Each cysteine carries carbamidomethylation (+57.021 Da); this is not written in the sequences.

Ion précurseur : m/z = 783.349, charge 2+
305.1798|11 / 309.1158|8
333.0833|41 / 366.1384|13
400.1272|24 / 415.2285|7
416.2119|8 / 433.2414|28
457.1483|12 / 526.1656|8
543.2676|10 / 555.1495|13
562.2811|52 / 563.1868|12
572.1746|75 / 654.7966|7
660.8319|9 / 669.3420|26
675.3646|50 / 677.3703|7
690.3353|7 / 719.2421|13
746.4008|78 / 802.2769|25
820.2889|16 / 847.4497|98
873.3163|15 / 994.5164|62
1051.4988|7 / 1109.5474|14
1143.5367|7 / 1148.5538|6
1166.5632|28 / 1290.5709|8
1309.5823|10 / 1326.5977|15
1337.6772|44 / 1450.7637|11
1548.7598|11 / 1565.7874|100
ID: [Gln->pyro-Glu]-QQCGDFTALEQASK (confident, 99%)
Molecular formula: C65H100N18O25S; Calculated mass: 1564.6828 Da; Precursor neutral mass: 1564.683 Da
Fragment ions:
305.1798|11 <y3> / 309.1158|8 <n/a>
333.0833|41 <int CGD> / 366.1384|13 <n/a>
400.1272|24 <b3> / 415.2285|7 <y4-H2O>
416.2119|8 <y4-NH3> / 433.2414|28 <y4>
457.1483|12 <b4> / 526.1656|8 <n/a>
543.2676|10 <n/a> / 555.1495|13 <b5-NH3>
562.2811|52 <y5> / 563.1868|12 <n/a>
572.1746|75 <b5> / 654.7966|7 <y12-H2O++>
660.8319|9 <n/a> / 669.3420|26 <n/a>
675.3646|50 <y6> / 677.3703|7 <n/a>
690.3353|7 <n/a> / 719.2421|13 <b6>
746.4008|78 <y7> / 802.2769|25 <b7-H2O>
820.2889|16 <b7> / 847.4497|98 <y8>
873.3163|15 <b8-H2O> / 994.5164|62 <y9>
1051.4988|7 <n/a> / 1109.5474|14 <y10>
1143.5367|7 <n/a> / 1148.5538|6 <y11-H2O>
1166.5632|28 <y11> / 1290.5709|8 <n/a>
1309.5823|10 <n/a> / 1326.5977|15 <y12>
1337.6772|44 <n/a> / 1450.7637|11 <n/a>
1548.7598|11 <n/a> / 1565.7874|100 <n/a>

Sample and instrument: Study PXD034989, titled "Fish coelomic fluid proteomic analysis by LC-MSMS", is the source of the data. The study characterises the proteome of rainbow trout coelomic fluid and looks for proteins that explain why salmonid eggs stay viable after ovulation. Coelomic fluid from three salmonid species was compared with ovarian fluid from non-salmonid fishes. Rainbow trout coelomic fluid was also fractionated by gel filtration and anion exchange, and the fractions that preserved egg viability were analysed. The digestion used trypsin. MS used: timsTOF Pro.